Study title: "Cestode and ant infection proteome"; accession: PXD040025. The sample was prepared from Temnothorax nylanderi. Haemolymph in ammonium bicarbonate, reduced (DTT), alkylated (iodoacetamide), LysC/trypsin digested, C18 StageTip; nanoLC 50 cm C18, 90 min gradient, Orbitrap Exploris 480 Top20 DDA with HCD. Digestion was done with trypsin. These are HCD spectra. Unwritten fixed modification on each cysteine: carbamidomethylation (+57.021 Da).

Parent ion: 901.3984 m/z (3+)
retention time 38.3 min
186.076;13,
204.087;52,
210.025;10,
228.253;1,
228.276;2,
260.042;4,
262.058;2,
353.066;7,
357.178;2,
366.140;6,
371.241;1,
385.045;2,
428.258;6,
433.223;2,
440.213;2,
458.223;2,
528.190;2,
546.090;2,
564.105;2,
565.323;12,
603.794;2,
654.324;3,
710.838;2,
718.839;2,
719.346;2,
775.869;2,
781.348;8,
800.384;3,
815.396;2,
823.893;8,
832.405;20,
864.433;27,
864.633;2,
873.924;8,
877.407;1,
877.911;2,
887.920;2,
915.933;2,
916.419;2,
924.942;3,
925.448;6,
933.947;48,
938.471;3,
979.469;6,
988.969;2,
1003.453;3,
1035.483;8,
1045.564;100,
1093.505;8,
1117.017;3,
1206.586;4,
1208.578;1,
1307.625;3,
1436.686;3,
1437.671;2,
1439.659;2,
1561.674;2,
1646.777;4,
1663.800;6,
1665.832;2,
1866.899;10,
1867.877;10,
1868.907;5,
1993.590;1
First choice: LNETLM(ox)KGLEEENK plus an N-glycan near 1038 Da; its composition is open [90%]
Fragment ions: {"y(9)": 1093.505, "y(10)": 1206.586, "y(10) 2+": 603.794, "y(11) 2+": 654.324, "y(12)": 1436.686, "y(12) 2+": 718.839, "y(13) 2+": 775.869, "b(3)": 357.178, "b(4)": 458.223, "y(7)-H2O": 800.384, "b(4)-H2O": 440.213, "HexNAc-H2O": 186.076, "HexNAc": 204.087, "HexHexNAc": 366.140, "Hex2HexNAc": 528.190, "Y0 2+": 832.405, "Y1 2+": 933.947, "Y2 2+": 1035.483, "Y0": 1663.800, "Y1": 1866.899, "y(12) 2+ isotope": 719.346}